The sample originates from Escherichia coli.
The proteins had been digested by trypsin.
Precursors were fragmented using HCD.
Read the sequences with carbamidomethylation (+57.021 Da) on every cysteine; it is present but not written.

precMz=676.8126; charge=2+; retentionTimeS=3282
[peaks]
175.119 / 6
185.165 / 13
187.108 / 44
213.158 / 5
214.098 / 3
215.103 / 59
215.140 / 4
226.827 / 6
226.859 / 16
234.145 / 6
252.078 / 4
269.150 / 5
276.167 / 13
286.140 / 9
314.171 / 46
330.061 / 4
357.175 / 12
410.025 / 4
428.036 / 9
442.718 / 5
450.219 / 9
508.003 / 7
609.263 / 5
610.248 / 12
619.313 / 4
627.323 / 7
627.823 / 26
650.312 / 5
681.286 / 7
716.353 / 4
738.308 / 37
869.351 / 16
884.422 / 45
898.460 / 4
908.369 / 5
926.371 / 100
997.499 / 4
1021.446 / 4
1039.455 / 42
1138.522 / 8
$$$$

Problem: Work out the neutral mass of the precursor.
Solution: Result 1351.611 Da; calc: (m/z − 1.00728) × 2.

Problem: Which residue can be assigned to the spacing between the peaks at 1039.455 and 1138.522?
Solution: Delta = 99.067; match: valine (V) (residue mass 99.068).

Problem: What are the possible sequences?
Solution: DVVIGMGACTDSK
How sure: very high
Runners-up: none in contention

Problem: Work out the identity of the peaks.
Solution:
185.165	int(VI-CO)
187.108	a2
213.158	int(VI)
215.103	b2
234.145	y2
314.171	b3
450.219	y4
610.248	y5
681.286	y6
738.308	y7
869.351	y8
926.371	y9
1021.446	y10-H2O
1039.455	y10
1138.522	y11